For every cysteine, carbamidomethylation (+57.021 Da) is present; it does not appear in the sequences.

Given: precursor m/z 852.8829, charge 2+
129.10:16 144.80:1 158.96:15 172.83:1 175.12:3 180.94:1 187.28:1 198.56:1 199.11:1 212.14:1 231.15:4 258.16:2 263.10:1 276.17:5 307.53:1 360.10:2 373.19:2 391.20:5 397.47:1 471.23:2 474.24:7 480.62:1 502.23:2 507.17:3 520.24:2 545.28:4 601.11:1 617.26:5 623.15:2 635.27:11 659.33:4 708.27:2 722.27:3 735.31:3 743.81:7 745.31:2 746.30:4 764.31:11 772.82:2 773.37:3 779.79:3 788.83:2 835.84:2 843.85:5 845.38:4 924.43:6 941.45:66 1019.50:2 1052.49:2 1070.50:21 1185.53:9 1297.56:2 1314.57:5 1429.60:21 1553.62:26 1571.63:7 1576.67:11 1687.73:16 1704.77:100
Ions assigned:
m/z 175.12: y1 +R
m/z 474.24: y4 +GQN
m/z 545.28: y5 +A
m/z 659.33: y6 +N
m/z 773.37: y7 +N
m/z 941.45: y9 +PA
m/z 471.23: y9(2+)
m/z 1070.50: y10 +E
m/z 1185.53: y11 +D
m/z 1314.57: y12 +E
m/z 1429.60: y13 +D
m/z 1576.67: y14 +F
m/z 788.83: y14(2+)
m/z 276.17: b2 +KF
m/z 391.20: b3 +D
m/z 520.24: b4 +E
m/z 635.27: b5 +D
m/z 764.31: b6 +E
m/z 924.43: y9-17
m/z 1052.49: y10-18
m/z 258.16: b2-18
m/z 373.19: b3-18
m/z 502.23: b4-18
m/z 617.26: b5-18
m/z 746.30: b6-18
m/z 1704.77: precursor
m/z 263.10: int. FD
m/z 360.10: int. DED
m/z 507.17: int. FDED
Peptide call: KFDEDEPANNAGQNR
Conf.: 0.99
Mods: none | Monoisotopic mass: 1703.7499 Da | Matched intensity: 70% | Protein: Uncharacterized protein (NVIE_027010, A0A060HNE0) | Location: 119-133 | Protein's organism: Nitrososphaera viennensis | Order taken from the database: P7-A8, G12-N14

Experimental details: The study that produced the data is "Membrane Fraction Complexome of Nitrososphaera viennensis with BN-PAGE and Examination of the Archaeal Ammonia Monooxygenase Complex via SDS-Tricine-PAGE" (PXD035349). Species of origin: Nitrososphaera viennensis EN76. Conditions of this sample: strain: EN76; material: membrane fraction; medium: freshwater medium with ammonium chloride and pyruvate; setting: continuous bioreactor culture; extract: n-dodecyl-beta-D-maltoside solubilised membrane proteins, gel bands. Peptides were generated by digestion with trypsin. What were the spectra measured on? Q Exactive HF. Charge deconvolution was applied to those fragments whose charge was readable.